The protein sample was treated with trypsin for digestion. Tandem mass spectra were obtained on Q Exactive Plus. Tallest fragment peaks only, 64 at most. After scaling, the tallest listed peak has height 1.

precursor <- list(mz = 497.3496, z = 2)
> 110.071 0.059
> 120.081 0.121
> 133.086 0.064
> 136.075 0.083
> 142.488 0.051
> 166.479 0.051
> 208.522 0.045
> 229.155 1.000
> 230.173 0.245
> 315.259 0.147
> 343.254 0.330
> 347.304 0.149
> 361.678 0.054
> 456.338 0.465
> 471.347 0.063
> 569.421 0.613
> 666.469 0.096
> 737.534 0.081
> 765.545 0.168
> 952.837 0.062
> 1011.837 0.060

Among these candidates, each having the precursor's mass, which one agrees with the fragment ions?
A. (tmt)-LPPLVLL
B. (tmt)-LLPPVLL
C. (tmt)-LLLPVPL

Best fit: C
For the b and y ions, the match counts are 1 for A, 2 for B and 6 for C.

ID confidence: 0.98
Fragment matches:
y2	229.155
a1	315.259
b1	343.254
b2	456.338
b3	569.421
b4	666.469
b5	765.545